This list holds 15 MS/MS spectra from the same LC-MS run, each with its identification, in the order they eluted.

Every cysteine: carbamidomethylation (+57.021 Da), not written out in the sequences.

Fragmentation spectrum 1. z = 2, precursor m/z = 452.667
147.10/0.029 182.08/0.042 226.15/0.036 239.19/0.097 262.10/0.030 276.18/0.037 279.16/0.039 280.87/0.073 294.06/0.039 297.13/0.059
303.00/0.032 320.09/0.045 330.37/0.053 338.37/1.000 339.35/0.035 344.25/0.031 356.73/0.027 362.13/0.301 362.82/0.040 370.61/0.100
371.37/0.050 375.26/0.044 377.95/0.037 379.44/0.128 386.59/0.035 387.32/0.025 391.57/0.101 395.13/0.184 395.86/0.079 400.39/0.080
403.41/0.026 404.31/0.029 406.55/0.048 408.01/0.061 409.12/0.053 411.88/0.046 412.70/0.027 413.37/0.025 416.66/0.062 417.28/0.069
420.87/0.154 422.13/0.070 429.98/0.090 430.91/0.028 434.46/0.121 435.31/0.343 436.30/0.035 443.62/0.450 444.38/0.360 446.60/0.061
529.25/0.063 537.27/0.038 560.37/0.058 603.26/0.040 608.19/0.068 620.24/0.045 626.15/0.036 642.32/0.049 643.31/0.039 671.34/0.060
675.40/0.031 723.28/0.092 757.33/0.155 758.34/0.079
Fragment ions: y(1) at 182.08 | y(2)-H2O at 279.16 | y(2) at 297.13 | b(6)^2 at 362.13 | y(6)^2 at 379.44 | parent-H2O^2 at 443.62 | b(4) at 537.27 | b(5) at 608.19 | y(5) at 620.24 | b(6) at 723.28 | y(6) at 757.33 | y(6) 13C at 758.34
Peptide call: M(ox)HDHADY, probability 0.99
Calculated mass: 903.3181 Da
Intensity explained: 25%
Stretches of unproven order: D3-H4

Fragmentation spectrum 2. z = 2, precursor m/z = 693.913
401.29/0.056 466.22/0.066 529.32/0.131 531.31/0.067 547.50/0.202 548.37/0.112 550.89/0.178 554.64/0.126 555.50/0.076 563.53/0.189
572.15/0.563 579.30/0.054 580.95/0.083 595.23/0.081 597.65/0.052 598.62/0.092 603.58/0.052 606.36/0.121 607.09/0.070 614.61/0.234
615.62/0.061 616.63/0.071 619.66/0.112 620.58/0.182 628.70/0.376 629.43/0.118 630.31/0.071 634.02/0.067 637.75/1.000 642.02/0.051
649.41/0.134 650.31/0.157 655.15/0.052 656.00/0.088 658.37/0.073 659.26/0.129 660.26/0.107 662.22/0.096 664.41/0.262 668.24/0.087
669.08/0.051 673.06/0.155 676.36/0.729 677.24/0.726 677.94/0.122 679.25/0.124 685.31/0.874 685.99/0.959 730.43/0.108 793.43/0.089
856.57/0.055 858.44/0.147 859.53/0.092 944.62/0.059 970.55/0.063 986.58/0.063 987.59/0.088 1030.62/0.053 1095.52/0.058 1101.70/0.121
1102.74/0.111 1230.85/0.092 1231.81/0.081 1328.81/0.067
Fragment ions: y(3) at 401.29 | y(4) at 529.32 | b(5) at 531.31 | b(11)^2 at 572.15 | b(12)^2 at 628.70 | b(7) at 659.26 | parent-H2O^2 at 685.31 | b(8) at 730.43 | y(8) at 856.57 | b(9) at 858.44 | b(9) 13C at 859.53 | b(10) at 986.58 | y(10) at 1030.62 | y(11) at 1101.70 | y(12) at 1230.85 | y(12) 13C at 1231.81
Peptide call: REASSGAAKKRLL, probability 0.99
Calculated mass: 1385.8103 Da
Intensity explained: 27%
Stretches of unproven order: G6-A7

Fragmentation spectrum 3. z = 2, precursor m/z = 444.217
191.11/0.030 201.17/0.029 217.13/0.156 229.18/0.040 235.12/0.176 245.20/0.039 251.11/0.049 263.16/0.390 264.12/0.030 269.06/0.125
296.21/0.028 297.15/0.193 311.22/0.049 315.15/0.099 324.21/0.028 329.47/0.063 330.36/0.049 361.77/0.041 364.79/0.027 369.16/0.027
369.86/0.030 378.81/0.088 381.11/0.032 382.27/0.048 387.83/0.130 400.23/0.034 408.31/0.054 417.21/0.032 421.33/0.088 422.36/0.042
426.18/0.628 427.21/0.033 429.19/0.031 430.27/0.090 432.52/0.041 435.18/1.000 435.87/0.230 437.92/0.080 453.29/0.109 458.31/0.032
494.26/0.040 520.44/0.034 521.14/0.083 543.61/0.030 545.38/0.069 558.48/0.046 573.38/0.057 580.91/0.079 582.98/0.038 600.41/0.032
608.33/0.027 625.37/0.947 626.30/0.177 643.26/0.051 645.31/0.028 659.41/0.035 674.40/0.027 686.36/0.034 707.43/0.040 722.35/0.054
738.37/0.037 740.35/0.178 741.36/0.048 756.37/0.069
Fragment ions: a(2) at 235.12 | b(2) at 263.16 | b(7)^2 at 378.81 | y(3) at 382.27 | b(4)-H2O at 417.21 | y(4) at 453.29 | y(6) at 625.37 | y(6) 13C at 626.30 | b(6) at 643.26 | y(7)-H2O at 722.35 | b(7)-H2O at 738.37 | y(7) at 740.35 | y(7) 13C at 741.36 | b(7) at 756.37
Peptide call: FDGDAHLL, probability 0.99
Calculated mass: 886.4185 Da
Intensity explained: 35%
Stretches of unproven order: G3-D4

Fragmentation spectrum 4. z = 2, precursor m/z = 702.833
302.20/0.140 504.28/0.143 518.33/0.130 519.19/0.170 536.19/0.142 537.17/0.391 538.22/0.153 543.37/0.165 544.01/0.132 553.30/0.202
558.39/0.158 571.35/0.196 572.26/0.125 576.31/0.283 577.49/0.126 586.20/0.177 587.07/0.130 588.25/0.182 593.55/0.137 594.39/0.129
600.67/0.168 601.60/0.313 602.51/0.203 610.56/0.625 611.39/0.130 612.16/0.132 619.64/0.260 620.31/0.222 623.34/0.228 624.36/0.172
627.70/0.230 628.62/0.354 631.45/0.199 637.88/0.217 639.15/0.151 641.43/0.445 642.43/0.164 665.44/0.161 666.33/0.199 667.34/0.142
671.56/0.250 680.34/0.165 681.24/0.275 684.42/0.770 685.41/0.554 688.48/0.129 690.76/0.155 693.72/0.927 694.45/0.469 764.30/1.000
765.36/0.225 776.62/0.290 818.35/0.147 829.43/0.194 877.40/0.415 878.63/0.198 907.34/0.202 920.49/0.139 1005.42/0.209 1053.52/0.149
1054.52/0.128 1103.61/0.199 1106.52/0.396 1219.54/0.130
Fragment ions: y(4) at 576.31 | y(4) 13C at 577.49 | y(10)^2 at 610.56 | b(6)-H2O at 623.34 | b(6) at 641.43 | b(6) 13C at 642.43 | b(7)-H2O at 680.34 | parent-H2O^2 at 693.72 | y(6) at 764.30 | y(6) 13C at 765.36 | b(8) at 829.43 | y(7) at 877.40 | y(8) at 1005.42 | y(9) at 1106.52 | y(10) at 1219.54
Peptide call: GQLTQLGMEQHY, probability 0.99
Calculated mass: 1403.6503 Da
Intensity explained: 35%
Stretches of unproven order: G1-Q2, G7-M8, E9-Y12

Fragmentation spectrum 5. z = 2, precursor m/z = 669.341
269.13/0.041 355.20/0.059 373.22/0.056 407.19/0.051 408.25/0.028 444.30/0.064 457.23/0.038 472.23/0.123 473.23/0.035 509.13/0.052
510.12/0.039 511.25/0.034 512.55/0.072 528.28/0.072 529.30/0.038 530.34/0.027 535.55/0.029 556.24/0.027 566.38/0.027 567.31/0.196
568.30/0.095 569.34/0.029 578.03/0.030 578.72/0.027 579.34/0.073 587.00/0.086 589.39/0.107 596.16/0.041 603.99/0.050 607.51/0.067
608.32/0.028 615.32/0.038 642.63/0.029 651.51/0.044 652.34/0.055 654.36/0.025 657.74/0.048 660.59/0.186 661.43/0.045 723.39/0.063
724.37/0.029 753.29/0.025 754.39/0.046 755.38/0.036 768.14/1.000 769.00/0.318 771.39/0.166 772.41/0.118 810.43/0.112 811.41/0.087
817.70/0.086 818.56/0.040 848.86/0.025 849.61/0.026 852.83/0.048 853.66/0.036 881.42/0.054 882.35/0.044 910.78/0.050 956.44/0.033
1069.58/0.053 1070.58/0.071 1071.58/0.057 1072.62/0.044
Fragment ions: y(2) at 269.13 | b(4) at 457.23 | b(5) at 528.28 | y(5) at 567.31 | y(5) 13C at 568.30 | b(6) at 615.32 | b(7)-H2O at 654.36 | parent-H2O^2 at 660.59 | y(7) at 723.39 | y(7) 13C at 724.37 | b(8)-NH3 at 754.39 | b(8) at 771.39 | y(8) at 810.43 | y(9) at 881.42 | b(10) at 956.44 | b(11) at 1069.58
Peptide call: TQNLASGVGQISY, probability 0.99
Calculated mass: 1336.6623 Da
Intensity explained: 26%
Stretches of unproven order: T1-L4, G7-V8, G9-Q10, S12-Y13

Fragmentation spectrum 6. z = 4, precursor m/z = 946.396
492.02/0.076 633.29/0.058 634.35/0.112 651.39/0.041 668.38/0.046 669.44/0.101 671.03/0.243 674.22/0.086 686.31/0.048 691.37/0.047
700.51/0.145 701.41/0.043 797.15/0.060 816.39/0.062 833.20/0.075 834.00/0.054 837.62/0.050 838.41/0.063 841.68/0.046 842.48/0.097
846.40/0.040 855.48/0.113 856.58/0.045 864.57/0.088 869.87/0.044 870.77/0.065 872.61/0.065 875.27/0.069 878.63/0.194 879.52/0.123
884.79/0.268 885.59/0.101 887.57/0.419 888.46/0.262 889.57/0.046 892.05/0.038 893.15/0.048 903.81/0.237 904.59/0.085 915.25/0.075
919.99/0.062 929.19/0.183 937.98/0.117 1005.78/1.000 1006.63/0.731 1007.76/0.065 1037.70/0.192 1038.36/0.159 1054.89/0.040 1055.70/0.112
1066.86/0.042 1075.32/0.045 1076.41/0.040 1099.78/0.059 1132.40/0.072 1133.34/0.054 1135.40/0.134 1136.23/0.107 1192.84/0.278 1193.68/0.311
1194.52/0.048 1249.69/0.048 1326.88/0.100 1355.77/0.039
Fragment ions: y(18)^3 at 671.03 | b(5) at 674.22 | b(13)^2 at 700.51 | y(24)^3 at 884.79 | b(16)^2 at 887.57 | b(8) at 915.25 | y(18)^2 at 1005.78 | b(9) at 1075.32 | b(10) at 1132.40 | b(10) 13C at 1133.34 | y(20)^2 at 1135.40 | y(21)^2 at 1192.84
Peptide call: HCECSPGSCGPGLDCVPEGDALVCADPCQAHRTL, probability 0.90
Calculated mass: 3781.5470 Da
Intensity explained: 35%
Stretches of unproven order: H1-S5, P6-S8, P11-L13, C15-V16, P17-L34

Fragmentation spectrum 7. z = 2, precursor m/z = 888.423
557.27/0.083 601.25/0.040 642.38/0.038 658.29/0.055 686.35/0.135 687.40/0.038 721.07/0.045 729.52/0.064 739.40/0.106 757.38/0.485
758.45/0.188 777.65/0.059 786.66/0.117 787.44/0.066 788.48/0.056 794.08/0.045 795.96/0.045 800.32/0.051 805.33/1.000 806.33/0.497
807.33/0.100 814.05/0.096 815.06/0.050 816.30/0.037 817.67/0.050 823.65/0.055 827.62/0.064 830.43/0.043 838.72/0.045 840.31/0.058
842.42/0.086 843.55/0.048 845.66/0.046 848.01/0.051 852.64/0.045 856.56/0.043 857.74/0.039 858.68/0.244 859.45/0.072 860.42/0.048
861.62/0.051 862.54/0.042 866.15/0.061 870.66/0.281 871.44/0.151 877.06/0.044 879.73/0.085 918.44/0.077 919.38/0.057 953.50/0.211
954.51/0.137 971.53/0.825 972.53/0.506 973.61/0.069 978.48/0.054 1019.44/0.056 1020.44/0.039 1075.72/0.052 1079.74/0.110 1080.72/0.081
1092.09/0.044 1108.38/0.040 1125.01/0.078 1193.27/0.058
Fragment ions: b(6) at 658.29 | b(7)-H2O at 739.40 | b(7) at 757.38 | b(7) 13C at 758.45 | b(15)^2 at 786.66 | y(7) at 805.33 | y(7) 13C at 806.33 | a(8) at 830.43 | parent-H2O^2 at 879.73 | y(8) at 918.44 | y(8) 13C at 919.38 | b(9)-H2O at 953.50 | b(9) at 971.53 | b(9) 13C at 972.53 | y(9) at 1019.44 | y(9) 13C at 1020.44
Peptide call: ERLGSDVTLPCGTANW, probability 0.90
Calculated mass: 1774.8308 Da
Intensity explained: 56%
Stretches of unproven order: E1-D6, P10-N15

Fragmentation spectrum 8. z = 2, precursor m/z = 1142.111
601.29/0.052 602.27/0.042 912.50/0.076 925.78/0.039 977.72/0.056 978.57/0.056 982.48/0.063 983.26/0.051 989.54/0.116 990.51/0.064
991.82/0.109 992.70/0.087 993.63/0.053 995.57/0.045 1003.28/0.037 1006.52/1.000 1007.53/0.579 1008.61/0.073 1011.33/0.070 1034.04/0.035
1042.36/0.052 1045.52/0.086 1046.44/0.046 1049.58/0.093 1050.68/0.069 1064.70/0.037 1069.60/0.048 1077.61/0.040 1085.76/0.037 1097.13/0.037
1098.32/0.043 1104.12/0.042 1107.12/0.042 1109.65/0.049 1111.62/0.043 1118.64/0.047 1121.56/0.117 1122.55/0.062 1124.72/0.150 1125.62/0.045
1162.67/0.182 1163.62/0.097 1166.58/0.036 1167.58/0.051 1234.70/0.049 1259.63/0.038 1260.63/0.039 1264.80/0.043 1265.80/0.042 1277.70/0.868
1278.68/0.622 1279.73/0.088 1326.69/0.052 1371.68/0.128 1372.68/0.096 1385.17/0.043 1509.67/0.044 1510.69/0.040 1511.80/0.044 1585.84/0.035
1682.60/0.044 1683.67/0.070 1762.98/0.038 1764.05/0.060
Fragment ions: b(9) at 912.50 | y(9)-NH3 at 989.54 | y(9)-NH3 13C at 990.51 | y(9) at 1006.52 | y(9) 13C at 1007.53 | b(10) at 1049.58 | b(10) 13C at 1050.68 | y(10) at 1121.56 | y(10) 13C at 1122.55 | b(11) at 1162.67 | b(11) 13C at 1163.62 | y(11) at 1234.70 | b(12)-H2O at 1259.63 | b(12)-NH3 at 1260.63 | b(12) at 1277.70 | b(12) 13C at 1278.68 | y(12) at 1371.68 | y(12) 13C at 1372.68 | b(16) at 1762.98
Peptide call: SLKVEAANVHIDPKFISNGPF, probability 0.99
Calculated mass: 2282.2059 Da
Intensity explained: 64%
Stretches of unproven order: S1-V9, P13-I16, S17-F21

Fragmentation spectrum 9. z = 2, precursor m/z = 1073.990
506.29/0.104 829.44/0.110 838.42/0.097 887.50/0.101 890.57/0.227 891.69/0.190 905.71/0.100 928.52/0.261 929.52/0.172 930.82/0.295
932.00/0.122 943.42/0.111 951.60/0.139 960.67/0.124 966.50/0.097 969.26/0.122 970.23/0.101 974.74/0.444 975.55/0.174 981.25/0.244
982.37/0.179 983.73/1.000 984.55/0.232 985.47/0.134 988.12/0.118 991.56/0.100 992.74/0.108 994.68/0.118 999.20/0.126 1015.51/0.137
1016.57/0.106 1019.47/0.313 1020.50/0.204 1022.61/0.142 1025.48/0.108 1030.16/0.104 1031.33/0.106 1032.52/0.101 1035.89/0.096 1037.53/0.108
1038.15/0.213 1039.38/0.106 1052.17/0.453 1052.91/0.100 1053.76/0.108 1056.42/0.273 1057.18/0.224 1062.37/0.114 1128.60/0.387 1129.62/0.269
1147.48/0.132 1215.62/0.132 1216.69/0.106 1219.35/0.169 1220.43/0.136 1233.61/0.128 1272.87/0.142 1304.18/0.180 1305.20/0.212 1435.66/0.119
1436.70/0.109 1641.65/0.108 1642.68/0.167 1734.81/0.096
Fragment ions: b(4) at 506.29 | b(7) at 829.44 | b(8) at 928.52 | b(8) 13C at 929.52 | b(17)-H2O^2 at 974.74 | y(16)^2 at 981.25 | b(17)^2 at 983.73 | b(9) at 1015.51 | b(9) 13C at 1016.57 | y(8) at 1019.47 | y(8) 13C at 1020.50 | b(10) at 1128.60 | b(10) 13C at 1129.62 | b(11) at 1215.62 | b(11) 13C at 1216.69 | y(10) at 1219.35 | y(10) 13C at 1220.43 | b(12) at 1272.87 | b(13) at 1435.66 | b(13) 13C at 1436.70 | y(14) at 1641.65
Peptide call: SVRYPPEVSISGYDDNWY, probability 0.99
Calculated mass: 2145.9643 Da
Intensity explained: 43%
Stretches of unproven order: S1-V2, R3-Y4, P5-E7, D14-W17

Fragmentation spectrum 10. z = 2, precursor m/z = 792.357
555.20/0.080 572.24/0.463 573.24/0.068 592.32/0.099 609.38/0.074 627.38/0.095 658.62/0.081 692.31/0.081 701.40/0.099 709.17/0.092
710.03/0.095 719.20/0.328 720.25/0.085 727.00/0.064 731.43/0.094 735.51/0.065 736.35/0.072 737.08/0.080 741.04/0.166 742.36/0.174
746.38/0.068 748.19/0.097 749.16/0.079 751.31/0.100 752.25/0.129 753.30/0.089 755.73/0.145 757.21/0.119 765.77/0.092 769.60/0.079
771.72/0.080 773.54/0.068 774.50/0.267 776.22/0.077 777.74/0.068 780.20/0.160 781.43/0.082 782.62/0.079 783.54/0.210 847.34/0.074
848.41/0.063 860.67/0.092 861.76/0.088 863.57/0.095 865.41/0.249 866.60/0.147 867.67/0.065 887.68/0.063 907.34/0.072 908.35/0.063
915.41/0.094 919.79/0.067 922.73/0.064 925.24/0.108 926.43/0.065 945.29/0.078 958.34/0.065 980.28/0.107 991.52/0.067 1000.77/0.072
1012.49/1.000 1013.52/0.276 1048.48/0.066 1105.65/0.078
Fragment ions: b(5)-NH3 at 555.20 | y(5) or b(5) at 572.24 | y(6) at 719.20 | y(6) 13C at 720.25 | parent-H2O^2 at 783.54 | b(8)-H2O at 847.34 | b(8) at 865.41 | b(8) 13C at 866.60 | y(8) at 915.41 | y(9) at 1012.49 | y(9) 13C at 1013.52
Peptide call: DINDNPPVFSM(ox)ATF, probability 0.90
Calculated mass: 1582.6974 Da
Intensity explained: 38%
Stretches of unproven order: D1-N5, P7-V8, F9-F14

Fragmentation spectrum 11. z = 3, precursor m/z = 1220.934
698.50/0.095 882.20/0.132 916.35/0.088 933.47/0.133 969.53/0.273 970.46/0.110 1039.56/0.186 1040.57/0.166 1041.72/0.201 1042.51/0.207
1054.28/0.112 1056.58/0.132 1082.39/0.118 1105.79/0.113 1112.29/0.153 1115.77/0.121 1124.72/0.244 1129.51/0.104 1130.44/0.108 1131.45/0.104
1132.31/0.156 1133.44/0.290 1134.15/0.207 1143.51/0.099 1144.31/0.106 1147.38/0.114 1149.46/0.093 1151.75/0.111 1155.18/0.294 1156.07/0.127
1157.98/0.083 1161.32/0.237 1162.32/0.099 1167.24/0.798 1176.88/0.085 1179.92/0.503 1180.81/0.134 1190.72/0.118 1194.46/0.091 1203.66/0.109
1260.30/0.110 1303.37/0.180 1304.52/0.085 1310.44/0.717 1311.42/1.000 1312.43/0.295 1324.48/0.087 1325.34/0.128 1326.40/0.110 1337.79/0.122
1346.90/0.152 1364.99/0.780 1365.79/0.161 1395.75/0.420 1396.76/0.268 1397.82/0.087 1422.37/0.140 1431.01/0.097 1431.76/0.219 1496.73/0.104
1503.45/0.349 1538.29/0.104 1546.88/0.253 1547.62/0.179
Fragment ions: y(13)^2 at 698.50 | b(8)-NH3 at 916.35 | b(8) or b(16)^2 at 933.47 | y(9) at 969.53 | y(9) 13C at 970.46 | y(10)-NH3 at 1039.56 | y(10) at 1056.58 | b(10) at 1143.51 | y(22)^2 at 1179.92 | b(23)^2 or b(11) at 1303.37 | b(24)^2 at 1346.90 | y(25)^2 at 1364.99 | y(13) at 1395.75 | y(13) 13C at 1396.76
Peptide call: VM(ox)DENDNVPICPPRDPTVSIPELSPPGTEVTRL, probability 0.90
Calculated mass: 3659.7811 Da
Intensity explained: 26%
Stretches of unproven order: V1-V8, P9-I10, P12-I20, P21-L23, P25-L33

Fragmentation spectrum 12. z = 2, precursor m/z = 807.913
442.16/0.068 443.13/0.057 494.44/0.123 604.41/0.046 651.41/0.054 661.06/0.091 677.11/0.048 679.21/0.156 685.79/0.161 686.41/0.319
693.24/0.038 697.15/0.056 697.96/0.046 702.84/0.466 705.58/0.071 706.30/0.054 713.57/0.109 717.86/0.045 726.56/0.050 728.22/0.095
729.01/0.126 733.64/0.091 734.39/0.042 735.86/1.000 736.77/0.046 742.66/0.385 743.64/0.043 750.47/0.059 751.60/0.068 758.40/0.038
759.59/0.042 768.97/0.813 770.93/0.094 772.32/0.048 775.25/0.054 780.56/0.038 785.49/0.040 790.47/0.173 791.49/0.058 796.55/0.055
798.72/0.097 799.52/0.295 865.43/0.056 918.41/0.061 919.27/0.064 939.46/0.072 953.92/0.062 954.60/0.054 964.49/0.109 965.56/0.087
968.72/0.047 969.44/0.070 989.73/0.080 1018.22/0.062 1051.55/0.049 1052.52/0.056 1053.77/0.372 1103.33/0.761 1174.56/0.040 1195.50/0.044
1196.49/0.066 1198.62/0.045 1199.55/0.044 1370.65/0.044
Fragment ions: b(13)^2 at 685.79 | y(14)^2 at 726.56 | b(14)^2 at 742.66 | parent-H2O^2 at 798.72 | y(9) or b(9) at 964.49 | b(10) at 1051.55 | b(13) at 1370.65
Peptide call: YPVGHPVDVSFGDLL, probability 0.90
Calculated mass: 1613.8090 Da
Intensity explained: 11%
Stretches of unproven order: P2-S10, F11-D13

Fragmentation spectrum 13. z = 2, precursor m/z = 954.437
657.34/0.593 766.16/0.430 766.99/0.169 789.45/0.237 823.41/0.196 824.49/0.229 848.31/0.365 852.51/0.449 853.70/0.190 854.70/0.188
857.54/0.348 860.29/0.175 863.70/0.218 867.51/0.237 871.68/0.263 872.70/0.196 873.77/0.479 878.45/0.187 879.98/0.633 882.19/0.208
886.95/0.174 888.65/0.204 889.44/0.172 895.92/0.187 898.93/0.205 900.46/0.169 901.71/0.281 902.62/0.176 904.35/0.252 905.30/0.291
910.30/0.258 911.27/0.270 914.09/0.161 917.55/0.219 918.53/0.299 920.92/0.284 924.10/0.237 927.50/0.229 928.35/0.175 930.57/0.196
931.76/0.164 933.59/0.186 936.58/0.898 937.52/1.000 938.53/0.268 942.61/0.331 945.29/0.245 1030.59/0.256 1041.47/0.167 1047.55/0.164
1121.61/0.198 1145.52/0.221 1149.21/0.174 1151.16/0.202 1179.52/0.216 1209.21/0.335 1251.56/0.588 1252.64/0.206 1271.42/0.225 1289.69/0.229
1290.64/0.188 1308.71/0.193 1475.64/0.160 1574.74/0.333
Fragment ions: b(6) at 657.34 | b(15)^2 at 852.51 | b(8) at 867.51 | y(7) at 878.45 | b(9) at 1030.59 | y(8) at 1041.47 | b(10) at 1145.52 | y(10) at 1251.56 | y(10) 13C at 1252.64 | b(12) at 1289.69 | b(12) 13C at 1290.64 | b(13) at 1475.64 | b(14) at 1574.74
Peptide call: CGKPDVPIYDGSWVEW, probability 0.99
Calculated mass: 1906.8560 Da
Intensity explained: 22%
Stretches of unproven order: C1-V6, P7-I8, G11-S12

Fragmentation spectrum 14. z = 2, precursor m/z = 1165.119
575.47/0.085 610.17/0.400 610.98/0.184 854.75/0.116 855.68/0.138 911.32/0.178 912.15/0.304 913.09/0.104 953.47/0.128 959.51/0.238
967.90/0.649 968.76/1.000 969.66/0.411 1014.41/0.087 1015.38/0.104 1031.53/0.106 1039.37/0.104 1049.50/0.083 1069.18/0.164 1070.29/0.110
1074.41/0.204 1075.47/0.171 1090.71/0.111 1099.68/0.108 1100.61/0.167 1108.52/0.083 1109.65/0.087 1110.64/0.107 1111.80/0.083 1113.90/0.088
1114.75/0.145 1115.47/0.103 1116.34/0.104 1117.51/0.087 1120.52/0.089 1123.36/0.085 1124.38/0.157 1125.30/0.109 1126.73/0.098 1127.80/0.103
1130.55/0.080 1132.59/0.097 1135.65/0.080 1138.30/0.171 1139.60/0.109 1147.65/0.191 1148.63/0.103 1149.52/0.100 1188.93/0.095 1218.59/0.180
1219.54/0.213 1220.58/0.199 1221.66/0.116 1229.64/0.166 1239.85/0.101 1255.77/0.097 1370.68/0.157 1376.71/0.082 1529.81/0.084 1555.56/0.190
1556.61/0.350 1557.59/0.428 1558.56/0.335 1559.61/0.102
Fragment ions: y(9) at 959.51 | a(9) at 1015.38 | y(10) at 1074.41 | y(10) 13C at 1075.47 | b(10)-NH3 at 1139.60 | b(11) at 1255.77 | b(12) at 1370.68 | y(14) at 1529.81
Peptide call: NTIDDLKDQIVDLTVGNNKTL, probability 0.90
Calculated mass: 2328.2173 Da
Intensity explained: 11%
Stretches of unproven order: N1-K7, D8-V11, L13-L21

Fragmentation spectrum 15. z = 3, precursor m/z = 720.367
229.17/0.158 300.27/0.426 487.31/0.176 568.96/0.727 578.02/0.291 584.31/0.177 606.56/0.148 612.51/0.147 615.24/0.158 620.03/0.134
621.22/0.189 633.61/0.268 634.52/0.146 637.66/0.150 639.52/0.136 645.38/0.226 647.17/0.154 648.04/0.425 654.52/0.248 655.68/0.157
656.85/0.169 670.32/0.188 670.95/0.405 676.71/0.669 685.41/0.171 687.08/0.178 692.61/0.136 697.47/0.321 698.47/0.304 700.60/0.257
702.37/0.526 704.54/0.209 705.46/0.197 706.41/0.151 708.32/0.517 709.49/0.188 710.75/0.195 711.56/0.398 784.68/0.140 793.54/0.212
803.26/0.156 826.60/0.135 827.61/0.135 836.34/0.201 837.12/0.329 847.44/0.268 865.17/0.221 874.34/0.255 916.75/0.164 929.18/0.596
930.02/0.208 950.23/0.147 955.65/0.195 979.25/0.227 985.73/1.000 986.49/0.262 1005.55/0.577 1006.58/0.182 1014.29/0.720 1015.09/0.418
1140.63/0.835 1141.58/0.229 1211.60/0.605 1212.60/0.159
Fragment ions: b(10)-H2O^2 at 568.96 | b(10)^2 at 578.02 | b(5) at 584.31 | b(11)-H2O^2 at 612.51 | y(6) at 645.38 | b(12)-H2O^2 at 648.04 | b(12)^2 at 656.85 | b(6) at 697.47 | b(13)^2 at 700.60 | b(15)-H2O^2 at 784.68 | b(15)^2 at 793.54 | b(7) at 826.60 | y(8) at 847.44 | b(18)^2 at 979.25 | y(10) at 1005.55 | y(10) 13C at 1006.58 | b(19)^2 at 1014.29
Peptide call: TIQQLLEQTVSASDADQQAL, probability 0.90
Calculated mass: 2158.0754 Da
Intensity explained: 28%
Stretches of unproven order: T1-L5, Q8-V10, S11-A12, D16-Q18

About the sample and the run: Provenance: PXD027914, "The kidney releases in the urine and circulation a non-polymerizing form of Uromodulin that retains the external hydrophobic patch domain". Sample origin: Homo sapiens. Conditions of this sample: method: Orbitrap Fusion Lumos, chymotrypsin digest, CID. Proteolysis was carried out with chymotrypsin. Fragmentation by CID. Fragment masses are of low resolution, good to about 0.5 m/z.